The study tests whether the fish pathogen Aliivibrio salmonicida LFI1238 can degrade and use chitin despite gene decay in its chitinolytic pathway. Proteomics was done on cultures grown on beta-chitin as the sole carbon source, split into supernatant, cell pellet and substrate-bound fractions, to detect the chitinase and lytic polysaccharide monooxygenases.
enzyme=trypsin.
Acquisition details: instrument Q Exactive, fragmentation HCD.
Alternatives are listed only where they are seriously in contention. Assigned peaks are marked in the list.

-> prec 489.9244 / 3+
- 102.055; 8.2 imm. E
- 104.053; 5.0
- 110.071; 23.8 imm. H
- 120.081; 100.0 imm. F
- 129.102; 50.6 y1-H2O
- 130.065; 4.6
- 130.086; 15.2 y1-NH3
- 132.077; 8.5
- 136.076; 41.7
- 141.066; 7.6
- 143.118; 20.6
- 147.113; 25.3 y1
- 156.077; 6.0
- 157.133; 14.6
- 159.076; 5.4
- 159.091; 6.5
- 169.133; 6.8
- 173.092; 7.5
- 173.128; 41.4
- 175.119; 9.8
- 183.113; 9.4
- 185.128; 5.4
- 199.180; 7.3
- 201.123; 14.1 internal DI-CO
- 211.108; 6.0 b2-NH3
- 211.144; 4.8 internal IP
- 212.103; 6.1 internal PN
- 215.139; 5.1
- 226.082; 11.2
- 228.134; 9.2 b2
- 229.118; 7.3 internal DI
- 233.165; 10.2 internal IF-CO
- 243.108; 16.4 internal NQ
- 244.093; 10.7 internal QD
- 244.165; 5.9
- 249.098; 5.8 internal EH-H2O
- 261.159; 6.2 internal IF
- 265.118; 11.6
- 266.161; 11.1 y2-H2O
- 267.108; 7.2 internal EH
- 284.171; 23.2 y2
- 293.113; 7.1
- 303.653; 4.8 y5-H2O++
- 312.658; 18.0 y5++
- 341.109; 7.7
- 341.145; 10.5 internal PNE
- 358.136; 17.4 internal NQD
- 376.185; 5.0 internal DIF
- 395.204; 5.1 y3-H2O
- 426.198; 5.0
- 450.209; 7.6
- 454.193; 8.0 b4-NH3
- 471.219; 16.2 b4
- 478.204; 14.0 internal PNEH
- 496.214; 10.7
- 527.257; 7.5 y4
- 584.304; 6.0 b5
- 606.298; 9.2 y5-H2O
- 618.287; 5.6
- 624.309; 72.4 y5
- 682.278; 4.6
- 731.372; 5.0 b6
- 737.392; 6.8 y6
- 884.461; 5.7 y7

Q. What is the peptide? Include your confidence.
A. INQDIFIPNEHK, 99%

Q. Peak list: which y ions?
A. y1, y2, y4, y5, y6 and y7.

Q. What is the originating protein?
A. Ribonuclease R (rnr, B6EMP8), residues 179 to 190.

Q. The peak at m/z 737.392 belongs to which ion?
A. Peak at m/z 737.392, assigned y6: the last 6 residues (IPNEHK), charge 1+.